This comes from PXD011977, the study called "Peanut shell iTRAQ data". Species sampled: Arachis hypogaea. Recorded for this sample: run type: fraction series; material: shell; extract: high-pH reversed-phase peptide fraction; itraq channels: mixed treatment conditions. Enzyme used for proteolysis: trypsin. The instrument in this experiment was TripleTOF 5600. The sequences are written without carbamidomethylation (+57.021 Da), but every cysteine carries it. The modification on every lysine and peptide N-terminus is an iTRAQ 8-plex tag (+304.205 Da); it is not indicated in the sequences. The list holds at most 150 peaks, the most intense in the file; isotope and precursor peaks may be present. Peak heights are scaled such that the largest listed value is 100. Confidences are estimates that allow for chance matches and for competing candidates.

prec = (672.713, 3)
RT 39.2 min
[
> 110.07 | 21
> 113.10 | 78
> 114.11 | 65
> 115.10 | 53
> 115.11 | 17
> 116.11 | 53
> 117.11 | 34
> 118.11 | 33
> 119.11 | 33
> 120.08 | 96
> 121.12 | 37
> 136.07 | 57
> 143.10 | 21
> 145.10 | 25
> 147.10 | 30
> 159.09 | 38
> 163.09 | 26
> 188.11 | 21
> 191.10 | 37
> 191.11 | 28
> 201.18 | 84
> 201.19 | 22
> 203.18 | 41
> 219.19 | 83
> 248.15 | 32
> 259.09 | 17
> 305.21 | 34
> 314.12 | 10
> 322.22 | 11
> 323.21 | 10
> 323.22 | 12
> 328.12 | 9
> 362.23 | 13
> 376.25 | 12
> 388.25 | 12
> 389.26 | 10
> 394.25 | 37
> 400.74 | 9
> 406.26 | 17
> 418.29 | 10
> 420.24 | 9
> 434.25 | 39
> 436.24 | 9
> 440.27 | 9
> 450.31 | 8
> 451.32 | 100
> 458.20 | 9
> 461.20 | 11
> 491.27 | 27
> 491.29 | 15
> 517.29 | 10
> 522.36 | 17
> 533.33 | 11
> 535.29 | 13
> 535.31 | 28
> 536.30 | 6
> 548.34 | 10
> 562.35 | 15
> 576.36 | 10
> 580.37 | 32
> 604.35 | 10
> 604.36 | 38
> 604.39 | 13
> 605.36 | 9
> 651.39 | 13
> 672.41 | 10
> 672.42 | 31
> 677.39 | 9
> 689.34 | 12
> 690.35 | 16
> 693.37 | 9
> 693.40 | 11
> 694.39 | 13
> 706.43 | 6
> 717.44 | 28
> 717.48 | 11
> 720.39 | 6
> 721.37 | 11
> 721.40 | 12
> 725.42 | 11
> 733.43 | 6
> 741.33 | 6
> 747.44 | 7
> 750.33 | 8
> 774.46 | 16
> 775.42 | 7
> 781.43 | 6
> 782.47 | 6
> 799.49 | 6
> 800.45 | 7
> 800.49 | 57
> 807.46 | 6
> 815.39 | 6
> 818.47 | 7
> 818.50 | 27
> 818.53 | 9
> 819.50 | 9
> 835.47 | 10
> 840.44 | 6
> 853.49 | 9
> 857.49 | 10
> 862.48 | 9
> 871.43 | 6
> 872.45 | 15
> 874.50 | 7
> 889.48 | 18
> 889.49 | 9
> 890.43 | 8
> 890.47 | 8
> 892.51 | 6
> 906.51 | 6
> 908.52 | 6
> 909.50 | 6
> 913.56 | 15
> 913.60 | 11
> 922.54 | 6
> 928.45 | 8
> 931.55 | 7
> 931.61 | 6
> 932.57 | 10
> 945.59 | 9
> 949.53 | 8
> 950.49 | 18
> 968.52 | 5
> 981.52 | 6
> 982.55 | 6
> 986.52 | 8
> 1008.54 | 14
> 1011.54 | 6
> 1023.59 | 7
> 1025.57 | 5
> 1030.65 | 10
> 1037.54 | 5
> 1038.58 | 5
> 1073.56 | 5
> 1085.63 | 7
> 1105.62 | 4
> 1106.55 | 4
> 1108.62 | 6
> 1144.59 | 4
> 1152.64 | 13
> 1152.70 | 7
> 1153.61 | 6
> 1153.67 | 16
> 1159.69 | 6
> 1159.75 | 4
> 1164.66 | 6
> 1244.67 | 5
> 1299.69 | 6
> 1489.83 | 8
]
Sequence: EGLITLVEYNEK
P(correct): 99%
Next best: none
Calculated mass: 2015.1400 Da; Share of listed intensity explained: 33%; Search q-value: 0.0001; Measured neutral mass: 2015.117 Da
Marked peaks:
reporter ion: 113.10
reporter ion: 114.11
reporter ion: 115.10
reporter ion: 115.11
reporter ion: 116.11
reporter ion: 117.11
reporter ion: 118.11
reporter ion: 119.11
reporter ion: 121.12
a1: 406.26
b1: 434.25
y1: 451.32
b2: 491.27
y2-H2O: 562.35
a3: 576.36
y2: 580.37
b3: 604.36
b4: 717.44
b5-H2O: 800.49
b5: 818.50
b5 iso1: 819.50
y4-NH3: 840.44
b6-H2O: 913.56
y5: 986.52
b7: 1030.65
b8: 1159.69
y8: 1299.69